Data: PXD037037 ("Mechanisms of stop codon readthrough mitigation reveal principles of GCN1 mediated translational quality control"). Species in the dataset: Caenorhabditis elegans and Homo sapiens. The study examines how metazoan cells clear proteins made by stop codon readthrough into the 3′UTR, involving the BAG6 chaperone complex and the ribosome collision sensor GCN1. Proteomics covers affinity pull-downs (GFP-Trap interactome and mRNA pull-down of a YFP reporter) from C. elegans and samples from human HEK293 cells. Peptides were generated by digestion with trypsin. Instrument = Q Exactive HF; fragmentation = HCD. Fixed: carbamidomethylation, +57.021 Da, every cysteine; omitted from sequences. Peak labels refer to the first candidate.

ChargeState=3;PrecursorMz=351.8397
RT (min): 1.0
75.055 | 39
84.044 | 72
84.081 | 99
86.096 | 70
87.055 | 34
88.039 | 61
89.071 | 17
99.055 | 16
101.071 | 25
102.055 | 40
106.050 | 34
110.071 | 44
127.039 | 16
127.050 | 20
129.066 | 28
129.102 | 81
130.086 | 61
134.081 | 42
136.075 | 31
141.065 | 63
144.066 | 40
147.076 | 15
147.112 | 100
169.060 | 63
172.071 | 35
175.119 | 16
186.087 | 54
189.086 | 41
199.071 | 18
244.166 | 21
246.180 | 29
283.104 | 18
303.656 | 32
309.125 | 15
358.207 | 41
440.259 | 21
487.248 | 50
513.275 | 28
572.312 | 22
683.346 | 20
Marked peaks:
y1 +K 147.112
y2 +V 246.180
y4 +GH 440.259
y6 +EN 683.346
b2 +AN 186.087
y1-18 129.102
y1-17 130.086
b2-17 169.060
immonium E-18 84.044
immonium K-17 84.081
immonium N 87.055
immonium Q 101.071
immonium E 102.055
immonium H 110.071
Best hit: ANGQENGHVK, 0.99
PTMs: none | Molecular formula: C42H68N16O16 | Intensity explained: 47% | Bond coverage: 5 of 9 | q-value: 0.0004